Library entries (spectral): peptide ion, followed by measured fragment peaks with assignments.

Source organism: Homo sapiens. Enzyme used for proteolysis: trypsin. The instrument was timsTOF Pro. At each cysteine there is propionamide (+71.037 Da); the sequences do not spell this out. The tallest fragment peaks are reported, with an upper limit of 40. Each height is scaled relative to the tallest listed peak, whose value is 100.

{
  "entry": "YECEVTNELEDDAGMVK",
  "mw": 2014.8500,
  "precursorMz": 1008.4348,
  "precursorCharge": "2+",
  "mass_to_charge": [293.112,304.097,403.167,428.292,434.246,439.168,467.161,491.181,505.280,532.207,590.247,596.205,620.307,667.284,695.273,698.266,735.331,778.298,796.321,862.382,864.378,895.394,919.367,920.415,977.459,979.447,991.420,999.933,999.968,1010.906,1027.543,1039.407,1041.397,1106.505,1152.482,1220.542,1221.551,1321.591,1323.575,1420.662],
  "int": [23,17,14,9,55,11,40,43,45,19,10,87,27,30,100,9,43,10,42,45,61,9,9,10,73,12,14,19,10,22,21,9,10,33,15,31,39,95,11,20],
  "assignment": ["b2","EC internal","CEV internal","","y4","a3","b3","","y5","ECEV internal","","b4","y6","","b5","","y7","b6-H2O","b6","y15 2+","y8","","","","y9","","","parent-NH3 2+","","","","b8","","y10","b9","y11","y11 13C","y12","","y13"]
}
Estimated confidence: 0.99

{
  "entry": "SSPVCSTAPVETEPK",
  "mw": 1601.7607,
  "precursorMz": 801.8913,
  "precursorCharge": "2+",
  "mass_to_charge": [272.121,293.131,303.180,401.186,445.224,459.273,473.195,509.233,520.242,534.272,560.209,593.262,598.823,603.297,619.246,629.837,647.364,692.306,694.748,696.842,714.859,715.375,715.847,717.357,739.844,744.863,758.364,769.910,770.437,786.344,793.376,799.415,803.793,823.453,871.462,891.372,930.494,971.502,1058.535,1232.583],
  "int": [16,13,17,13,14,13,12,16,17,16,13,16,18,15,15,13,13,15,13,16,100,16,17,13,13,13,15,78,14,17,16,26,15,19,15,16,25,23,54,36],
  "assignment": ["b3","","","","","","","","","","","","","y5","","","","","","","y13 2+","","","","","","y14 2+","","","b8-H2O","parent-NH3 2+","y7","","","","","","y9","y10","y11"]
}
Estimated confidence: 0.99